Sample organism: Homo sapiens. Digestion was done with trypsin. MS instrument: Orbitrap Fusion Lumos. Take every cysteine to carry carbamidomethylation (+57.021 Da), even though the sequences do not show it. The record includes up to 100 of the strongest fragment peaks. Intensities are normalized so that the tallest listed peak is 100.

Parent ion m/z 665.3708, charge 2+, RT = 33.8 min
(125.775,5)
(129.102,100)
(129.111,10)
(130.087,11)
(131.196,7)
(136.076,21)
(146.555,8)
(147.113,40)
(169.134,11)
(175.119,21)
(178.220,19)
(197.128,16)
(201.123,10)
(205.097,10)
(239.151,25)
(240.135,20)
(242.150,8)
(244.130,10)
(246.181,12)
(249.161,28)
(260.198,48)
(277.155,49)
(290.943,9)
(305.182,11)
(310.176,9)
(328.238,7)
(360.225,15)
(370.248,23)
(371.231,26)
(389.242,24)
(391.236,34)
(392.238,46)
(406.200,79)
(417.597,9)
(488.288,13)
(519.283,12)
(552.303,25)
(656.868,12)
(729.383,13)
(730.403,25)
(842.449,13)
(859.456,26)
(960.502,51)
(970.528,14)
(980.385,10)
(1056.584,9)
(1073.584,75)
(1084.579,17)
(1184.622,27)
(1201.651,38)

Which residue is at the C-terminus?
Lysine, symbol K.

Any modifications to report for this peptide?
Modifications to report: none.

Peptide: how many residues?
A total of 11 residues.

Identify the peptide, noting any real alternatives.
KQLTEELQNVK (99%)

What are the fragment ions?
129.102	y1-H2O
130.087	y1-NH3
147.113	y1
239.151	b2-H2O
240.135	b2-NH3
242.150	internal-QL
246.181	y2
360.225	y3
370.248	b3
488.288	y4
656.868	precursor-NH3²⁺
729.383	b6
730.403	y6
842.449	b7
859.456	y7
960.502	y8
970.528	b8
1073.584	y9
1084.579	b9
1184.622	y10-NH3
1201.651	y10

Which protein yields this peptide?
Syntaxin-binding protein 4 (STXBP4, Q6ZWJ1), residues 326 to 336.

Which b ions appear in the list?
b3, b6, b7, b8 and b9.

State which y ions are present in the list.
y1, y2, y3, y4, y6, y7, y8, y9 and y10.

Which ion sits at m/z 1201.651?
The annotation at m/z 1201.651 is y10, which stands for the last 10 residues (QLTEELQNVK), charge 1+.